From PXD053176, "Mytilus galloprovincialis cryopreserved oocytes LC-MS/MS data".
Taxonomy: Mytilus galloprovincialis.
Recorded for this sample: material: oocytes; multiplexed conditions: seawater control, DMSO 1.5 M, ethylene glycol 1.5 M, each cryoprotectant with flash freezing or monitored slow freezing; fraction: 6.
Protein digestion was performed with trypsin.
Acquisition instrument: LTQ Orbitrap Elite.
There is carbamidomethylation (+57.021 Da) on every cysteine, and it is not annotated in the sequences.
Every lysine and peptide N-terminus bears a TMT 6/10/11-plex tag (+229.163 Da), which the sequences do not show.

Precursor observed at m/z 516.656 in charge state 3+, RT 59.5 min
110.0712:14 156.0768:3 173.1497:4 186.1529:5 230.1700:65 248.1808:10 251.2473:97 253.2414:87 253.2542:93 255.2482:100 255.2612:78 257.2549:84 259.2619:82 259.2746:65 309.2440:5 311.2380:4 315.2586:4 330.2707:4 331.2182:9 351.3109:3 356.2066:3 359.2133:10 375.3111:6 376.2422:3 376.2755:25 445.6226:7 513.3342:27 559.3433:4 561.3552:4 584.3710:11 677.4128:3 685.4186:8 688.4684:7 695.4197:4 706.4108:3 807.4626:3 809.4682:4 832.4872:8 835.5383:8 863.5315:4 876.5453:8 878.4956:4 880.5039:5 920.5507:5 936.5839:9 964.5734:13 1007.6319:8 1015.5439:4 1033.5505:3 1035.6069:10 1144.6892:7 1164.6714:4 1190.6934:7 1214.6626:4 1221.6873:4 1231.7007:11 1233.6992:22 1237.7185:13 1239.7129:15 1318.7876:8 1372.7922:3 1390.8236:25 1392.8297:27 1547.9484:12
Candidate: EKFTAHK [fairly high, 90%]
Explained intensity: 17%
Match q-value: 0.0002
Observed mass: 1546.946 Da
Residues the ladder does not order: none
Ion assignments: {"cleaved tag": 230.1700, "y2": 513.3342, "y1": 376.2755, "immonium H": 110.0712, "precursor": 1547.9484, "y3": 584.3710, "b1": 359.2133, "a1": 331.2182, "y4": 685.4186, "y5": 832.4872, "a3": 835.5383, "a2": 688.4684, "b3": 863.5315}